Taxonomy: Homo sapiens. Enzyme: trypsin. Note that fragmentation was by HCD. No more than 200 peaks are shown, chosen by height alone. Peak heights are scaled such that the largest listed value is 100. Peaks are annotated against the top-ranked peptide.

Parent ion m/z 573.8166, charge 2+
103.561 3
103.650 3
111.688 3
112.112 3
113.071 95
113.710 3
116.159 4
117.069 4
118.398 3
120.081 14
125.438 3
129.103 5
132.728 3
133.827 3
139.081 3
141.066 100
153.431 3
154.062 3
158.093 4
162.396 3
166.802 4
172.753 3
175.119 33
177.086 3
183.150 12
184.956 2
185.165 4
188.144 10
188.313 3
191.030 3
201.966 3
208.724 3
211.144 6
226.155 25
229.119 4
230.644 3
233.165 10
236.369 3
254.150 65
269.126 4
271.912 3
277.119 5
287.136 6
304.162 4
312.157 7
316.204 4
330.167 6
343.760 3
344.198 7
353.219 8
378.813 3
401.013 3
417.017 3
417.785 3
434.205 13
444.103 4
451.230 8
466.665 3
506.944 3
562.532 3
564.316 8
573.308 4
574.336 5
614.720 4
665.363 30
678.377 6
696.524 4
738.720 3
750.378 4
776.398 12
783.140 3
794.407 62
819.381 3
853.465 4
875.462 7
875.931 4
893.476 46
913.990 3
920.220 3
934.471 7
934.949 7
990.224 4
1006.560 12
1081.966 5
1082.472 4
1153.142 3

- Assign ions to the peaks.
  {"113.071": "a(1)", "120.081": "Imm-F", "141.066": "b(1)", "158.093": "y(1)-NH3", "175.119": "y(1)", "226.155": "a(2)", "229.119": "int VE", "254.150": "b(2)", "277.119": "int FE", "287.136": "y(2)-NH3", "304.162": "y(2)", "312.157": "int VET-H2O", "330.167": "int VET", "353.219": "b(3)", "434.205": "y(3)-NH3", "451.230": "y(3)", "564.316": "y(4)", "665.363": "y(5)", "776.398": "y(6)-H2O", "794.407": "y(6)", "875.462": "y(7)-H2O", "893.476": "y(7)", "1006.560": "y(8)"}

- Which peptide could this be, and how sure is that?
  [+43.0058]-PLVETIFER - 99%

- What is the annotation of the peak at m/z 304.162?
  At m/z 304.162 the ion is y(2), which denotes the last 2 residues (ER), charge 1+.

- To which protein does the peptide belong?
  Kinesin-like protein KIF2A (KIF2A, O00139), residues 296 to 304.